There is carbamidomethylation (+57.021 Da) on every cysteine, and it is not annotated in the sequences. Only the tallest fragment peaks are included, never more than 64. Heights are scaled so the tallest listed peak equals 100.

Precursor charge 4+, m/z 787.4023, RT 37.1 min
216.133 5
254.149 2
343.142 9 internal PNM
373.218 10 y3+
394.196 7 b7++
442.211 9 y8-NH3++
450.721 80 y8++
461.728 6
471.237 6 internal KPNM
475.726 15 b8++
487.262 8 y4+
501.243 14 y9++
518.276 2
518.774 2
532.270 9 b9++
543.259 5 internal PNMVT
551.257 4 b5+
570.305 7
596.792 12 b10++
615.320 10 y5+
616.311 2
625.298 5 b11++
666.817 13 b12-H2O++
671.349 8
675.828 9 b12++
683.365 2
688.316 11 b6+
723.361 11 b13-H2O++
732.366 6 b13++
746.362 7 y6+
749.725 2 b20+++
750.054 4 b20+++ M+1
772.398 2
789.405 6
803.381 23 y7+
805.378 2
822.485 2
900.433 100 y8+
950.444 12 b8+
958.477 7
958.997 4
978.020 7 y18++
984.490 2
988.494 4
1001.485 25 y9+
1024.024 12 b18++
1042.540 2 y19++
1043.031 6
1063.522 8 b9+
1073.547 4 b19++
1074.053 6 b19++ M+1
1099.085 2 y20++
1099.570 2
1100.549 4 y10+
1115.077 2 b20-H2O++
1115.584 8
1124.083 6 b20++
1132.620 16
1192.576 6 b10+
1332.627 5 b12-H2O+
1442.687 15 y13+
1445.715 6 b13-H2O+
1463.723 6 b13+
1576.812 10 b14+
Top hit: ALNDHHVYLEGTLLKPNMVTPGMQNPTR (99%)
Monoisotopic mass: 3145.5801 Da; Error: -0.0 ppm; Explained intensity: 84%; Cleavages seen: 19 of 27; Protein: Fructose-bisphosphate aldolase (NEZAVI_LOCUS7784, A0A9P0H9V5); Location: 216-243; Protein's organism: Nezara viridula; Stretches of unproven order: A1-H5, P16-M18, P26-R28

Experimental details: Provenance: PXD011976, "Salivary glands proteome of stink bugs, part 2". The analysed material came from Nezara viridula. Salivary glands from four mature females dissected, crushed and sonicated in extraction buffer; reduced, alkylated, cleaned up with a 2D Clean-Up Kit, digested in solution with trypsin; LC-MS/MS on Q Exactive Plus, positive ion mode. Experimental condition: material: salivary glands; sex and stage: mature female; extract: soluble protein extract, trypsin digest. Digestion: trypsin. Acquired on Q Exactive Plus.